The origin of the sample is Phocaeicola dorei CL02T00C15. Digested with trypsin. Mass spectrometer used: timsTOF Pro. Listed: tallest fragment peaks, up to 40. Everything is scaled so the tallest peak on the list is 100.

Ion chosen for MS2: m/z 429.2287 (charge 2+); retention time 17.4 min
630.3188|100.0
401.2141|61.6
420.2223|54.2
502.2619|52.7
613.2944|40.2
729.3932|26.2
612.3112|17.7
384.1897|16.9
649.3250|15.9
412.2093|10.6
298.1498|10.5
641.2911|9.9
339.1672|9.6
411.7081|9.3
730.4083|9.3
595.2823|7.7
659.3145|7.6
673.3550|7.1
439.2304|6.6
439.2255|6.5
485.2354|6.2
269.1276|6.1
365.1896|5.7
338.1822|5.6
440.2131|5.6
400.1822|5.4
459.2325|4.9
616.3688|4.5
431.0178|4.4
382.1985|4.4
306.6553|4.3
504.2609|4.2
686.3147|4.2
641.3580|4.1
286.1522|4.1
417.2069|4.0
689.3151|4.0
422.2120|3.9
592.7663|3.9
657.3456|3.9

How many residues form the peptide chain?
The peptide has 7 residues.

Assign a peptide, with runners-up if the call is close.
QVQTPER
Confidence in the match: 0.99

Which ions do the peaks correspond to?
630.32: y5, 401.21: y3, 420.22: precursor-H2O++, 502.26: y4, 613.29: y5-NH3, 729.39: y6, 612.31: y5-H2O, 384.19: y3-NH3, 339.17: b3-NH3, 439.23: b4-H2O, 485.24: y4-NH3, 338.18: b3-H2O, 440.21: b4-NH3, 306.66: y5-H2O++, 286.15: y2-H2O

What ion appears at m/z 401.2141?
That peak, m/z 401.2141, is y3: the last 3 residues (PER), charge 1+.

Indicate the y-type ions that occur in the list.
y3, y4, y5 and y6.

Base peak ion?
m/z 630.3188 is y5: the last 5 residues (QTPER), charge 1+.

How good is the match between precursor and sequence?
By calculation the m/z is 429.2274, which means an error of +3.0 ppm.